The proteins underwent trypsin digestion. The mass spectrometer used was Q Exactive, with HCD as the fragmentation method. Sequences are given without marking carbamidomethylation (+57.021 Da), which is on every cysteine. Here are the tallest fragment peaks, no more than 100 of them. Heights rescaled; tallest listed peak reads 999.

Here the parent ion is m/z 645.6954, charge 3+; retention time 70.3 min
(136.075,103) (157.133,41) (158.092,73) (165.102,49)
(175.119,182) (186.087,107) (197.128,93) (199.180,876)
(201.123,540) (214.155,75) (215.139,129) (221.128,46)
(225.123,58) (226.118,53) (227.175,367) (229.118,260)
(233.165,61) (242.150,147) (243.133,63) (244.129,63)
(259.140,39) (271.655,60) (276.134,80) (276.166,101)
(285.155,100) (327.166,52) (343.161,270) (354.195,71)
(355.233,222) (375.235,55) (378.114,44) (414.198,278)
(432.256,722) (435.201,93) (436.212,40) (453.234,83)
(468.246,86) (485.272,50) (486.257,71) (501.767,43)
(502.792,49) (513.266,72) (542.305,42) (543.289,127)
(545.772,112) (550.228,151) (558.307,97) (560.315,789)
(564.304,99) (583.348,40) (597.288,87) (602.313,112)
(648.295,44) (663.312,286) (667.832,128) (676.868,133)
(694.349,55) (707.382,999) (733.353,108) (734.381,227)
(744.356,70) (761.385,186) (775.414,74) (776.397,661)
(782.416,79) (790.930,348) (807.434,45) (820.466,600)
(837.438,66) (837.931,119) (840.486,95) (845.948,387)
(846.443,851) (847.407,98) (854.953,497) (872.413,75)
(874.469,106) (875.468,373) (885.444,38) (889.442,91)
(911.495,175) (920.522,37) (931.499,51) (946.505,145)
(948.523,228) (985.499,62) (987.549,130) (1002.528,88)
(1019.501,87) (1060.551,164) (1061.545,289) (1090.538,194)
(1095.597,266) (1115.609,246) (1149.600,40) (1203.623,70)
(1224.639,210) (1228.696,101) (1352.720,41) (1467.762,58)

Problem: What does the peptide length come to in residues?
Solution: Number of residues: 16.

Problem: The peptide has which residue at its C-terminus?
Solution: R = arginine.

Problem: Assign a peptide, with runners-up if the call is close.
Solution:
- LLQLDKEFQLFQGVTR	99%

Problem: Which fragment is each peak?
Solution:
707.382  y6
199.180  a2
846.443  y14-NH3++
560.315  y5
432.256  y4
820.466  y7
201.123  internal VT
854.953  y14++
845.948  y14-H2O++
227.175  b2
790.930  y13++
1095.597  y9
1115.609  b9
948.523  y8
734.381  y12++
355.233  b3
1224.639  y10
175.119  y1
911.495  y15++
242.150  internal LQ
676.868  y11++
987.549  b8
543.289  y5-NH3
186.087  internal QG
1228.696  b10
276.166  y2
285.155  internal QGV
558.307  b9++
840.486  b7
276.134  internal FQ
782.416  y13-NH3++
214.155  internal LQ-CO
158.092  y1-NH3
486.257  internal LDKE
354.195  y6++
244.129  internal DK
271.655  y5-H2O++
1467.762  y12
375.235  y3
931.499  y8-NH3
485.272  b8-H2O++
542.305  y5-H2O
1352.720  y11
583.348  b5
259.140  y2-NH3
Likely interfering peptide: DINAVLIDMER, charge 2, m/z 644.83; its peaks: b2 229.118, b3 343.161, b4 414.198, y3 435.201, b5 513.266, y4 550.228, y5 663.312, y6 776.397, y7 875.468, y8 946.505, b9 985.499, y9 1060.551